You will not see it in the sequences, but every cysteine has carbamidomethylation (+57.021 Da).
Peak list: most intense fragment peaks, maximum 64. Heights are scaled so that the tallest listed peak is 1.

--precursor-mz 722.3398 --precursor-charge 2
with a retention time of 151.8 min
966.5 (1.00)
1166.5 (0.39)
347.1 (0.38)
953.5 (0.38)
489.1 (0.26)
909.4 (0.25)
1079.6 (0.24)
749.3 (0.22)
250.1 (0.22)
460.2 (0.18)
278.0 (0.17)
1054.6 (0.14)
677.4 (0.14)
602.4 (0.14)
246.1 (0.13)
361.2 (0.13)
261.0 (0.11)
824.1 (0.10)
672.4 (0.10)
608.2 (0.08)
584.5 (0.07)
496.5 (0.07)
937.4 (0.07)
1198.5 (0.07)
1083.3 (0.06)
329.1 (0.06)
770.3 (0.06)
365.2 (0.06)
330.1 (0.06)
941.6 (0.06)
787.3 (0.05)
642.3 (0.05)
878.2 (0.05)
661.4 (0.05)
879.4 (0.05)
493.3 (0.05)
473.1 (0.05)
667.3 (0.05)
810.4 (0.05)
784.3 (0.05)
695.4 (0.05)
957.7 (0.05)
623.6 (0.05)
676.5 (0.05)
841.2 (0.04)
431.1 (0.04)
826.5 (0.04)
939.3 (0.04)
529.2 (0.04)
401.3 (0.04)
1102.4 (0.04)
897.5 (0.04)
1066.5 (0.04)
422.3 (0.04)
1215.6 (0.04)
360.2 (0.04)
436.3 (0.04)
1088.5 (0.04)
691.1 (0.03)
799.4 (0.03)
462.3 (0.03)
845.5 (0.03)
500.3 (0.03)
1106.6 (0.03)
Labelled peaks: 246.1 -> y2; 361.2 -> y3; 489.1 -> y4; 602.4 -> y5; 749.3 -> y6; 909.4 -> y7; 966.5 -> y8; 1079.6 -> y9; 1166.5 -> y10; 278.0 -> b2; 365.2 -> b3; 695.4 -> b6; 1083.3 -> b9; 1198.5 -> b10; 261.0 -> b2-17; 347.1 -> b3-18; 460.2 -> b4-18; 677.4 -> b6-18; 824.1 -> b7-18; 937.4 -> b8-18; 1066.5 -> b9-17; 250.1 -> a2
Hits:
1) NYSIGCFLQDAR | 0.99
Modifications: only the fixed ones
Theoretical neutral mass: 1442.6612 Da
Mass error: +2.6 ppm
Explained intensity: 64%
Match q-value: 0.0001
Neutral mass: 1442.665 Da

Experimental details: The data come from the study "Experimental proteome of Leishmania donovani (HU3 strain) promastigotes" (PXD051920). Sample organism: Leishmania donovani. Sample conditions: strain: HU3; material: promastigote cells; time: mid-logarithmic growth phase; medium: RPMI with 10% fetal bovine serum and hemin. The sample was digested using trypsin. Instrument of acquisition: LTQ Orbitrap Velos. MS2 resolution: low (0.5 m/z tolerance).